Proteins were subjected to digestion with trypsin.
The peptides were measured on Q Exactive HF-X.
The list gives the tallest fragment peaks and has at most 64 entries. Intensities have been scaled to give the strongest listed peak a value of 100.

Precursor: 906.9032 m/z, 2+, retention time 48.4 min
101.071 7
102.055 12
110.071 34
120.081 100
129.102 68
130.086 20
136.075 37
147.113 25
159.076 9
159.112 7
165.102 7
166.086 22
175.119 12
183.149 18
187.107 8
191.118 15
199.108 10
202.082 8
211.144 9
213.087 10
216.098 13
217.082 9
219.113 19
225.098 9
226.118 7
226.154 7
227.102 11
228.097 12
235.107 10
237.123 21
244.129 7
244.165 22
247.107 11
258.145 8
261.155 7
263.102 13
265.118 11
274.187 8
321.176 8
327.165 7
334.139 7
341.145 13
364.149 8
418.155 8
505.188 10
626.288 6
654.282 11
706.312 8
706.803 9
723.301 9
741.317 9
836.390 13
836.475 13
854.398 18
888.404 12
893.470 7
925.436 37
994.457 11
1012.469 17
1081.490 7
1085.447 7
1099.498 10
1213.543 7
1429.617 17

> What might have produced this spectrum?
1) GTSVDGHSLASSNTDFAF - confident, 99%

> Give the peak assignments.
imm(H) (110.071), imm(F) (120.081), b2+ (159.076), SV-CO internal (159.112), y1+ (166.086), SV internal (187.107), SN internal (202.082), NT internal (216.098), TD internal (217.082), y2-H2O+ (219.113), HS internal (225.098), b3-H2O+ (228.097), DF-CO internal (235.107), y2+ (237.123), DF internal (263.102), b4-H2O+ (327.165), DFA internal (334.139), TDF internal (364.149), SNTD internal (418.155), a7+ (626.288), b7+ (654.282), b15-H2O++ (706.312), b15-NH3++ (706.803), b8-H2O+ (723.301), b8+ (741.317), b9-H2O+ (836.390), b9+ (854.398), b10+ (925.436), b11-H2O+ (994.457), b11+ (1012.469), b12-H2O+ (1081.490), b12+ (1099.498), b13+ (1213.543), b15+ (1429.617)

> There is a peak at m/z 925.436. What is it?
The ion observed at m/z 925.436 is b10+. It represents the first 10 residues (GTSVDGHSLA), charge 1+.

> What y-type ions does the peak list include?
y1 and y2.

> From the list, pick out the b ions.
b2, b7, b8, b9, b10, b11, b12, b13 and b15.

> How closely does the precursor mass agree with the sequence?
m/z calculated: 906.9054. Resulting error: -2.4 ppm.